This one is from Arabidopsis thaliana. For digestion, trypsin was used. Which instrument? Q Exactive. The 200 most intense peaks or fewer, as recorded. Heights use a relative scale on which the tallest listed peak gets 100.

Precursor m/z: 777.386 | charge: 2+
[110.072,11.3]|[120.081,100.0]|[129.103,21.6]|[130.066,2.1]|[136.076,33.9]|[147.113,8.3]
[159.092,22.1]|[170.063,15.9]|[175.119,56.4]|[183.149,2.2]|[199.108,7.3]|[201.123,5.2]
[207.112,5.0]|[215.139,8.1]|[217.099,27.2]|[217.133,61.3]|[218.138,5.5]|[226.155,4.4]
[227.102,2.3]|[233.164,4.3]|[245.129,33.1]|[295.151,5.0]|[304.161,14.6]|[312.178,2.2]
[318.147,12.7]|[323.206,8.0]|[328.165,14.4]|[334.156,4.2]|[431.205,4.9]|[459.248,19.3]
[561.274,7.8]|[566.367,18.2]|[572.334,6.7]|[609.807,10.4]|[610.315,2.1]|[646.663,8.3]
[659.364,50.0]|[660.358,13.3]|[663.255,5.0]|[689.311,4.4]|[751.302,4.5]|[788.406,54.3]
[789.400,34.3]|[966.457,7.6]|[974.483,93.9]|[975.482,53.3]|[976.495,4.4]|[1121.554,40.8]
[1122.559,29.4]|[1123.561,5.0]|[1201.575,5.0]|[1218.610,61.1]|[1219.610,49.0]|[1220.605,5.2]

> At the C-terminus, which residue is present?
Arginine, written R.

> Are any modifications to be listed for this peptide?
Negative.

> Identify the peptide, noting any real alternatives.
FSTPFWESIFHR, probability 0.90

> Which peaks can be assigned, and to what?
175.119,y1
312.178,y2
459.248,y3
572.334,y4
659.364,y5
788.406,y6
974.483,y7
1121.554,y8
1218.610,y9
609.807,y9++
295.151,y2-NH3
1201.575,y9-NH3
217.099,b2-H2O
318.147,b3-H2O
207.112,a2
199.108,int TP
201.123,int SI
217.133,int PF-CO
245.129,int PF
334.156,int FW
431.205,int PFW
110.072,imm. H
120.081,imm. F
159.092,imm. W
218.138,int PF-CO isotope
975.482,y7 isotope
1122.559,y8 isotope
1123.561,y8 2nd isotope
1219.610,y9 isotope
1220.605,y9 2nd isotope

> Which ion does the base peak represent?
Peak m/z 120.081 -> imm. F: the immonium ion of phenylalanine.

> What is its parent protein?
Brefeldin A-inhibited guanine nucleotide-exchange protein 5 (BIG5, F4IXW2), residues 1269 to 1280 (shared; other genes: 4).

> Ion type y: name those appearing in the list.
y1, y2, y3, y4, y5, y6, y7, y8 and y9.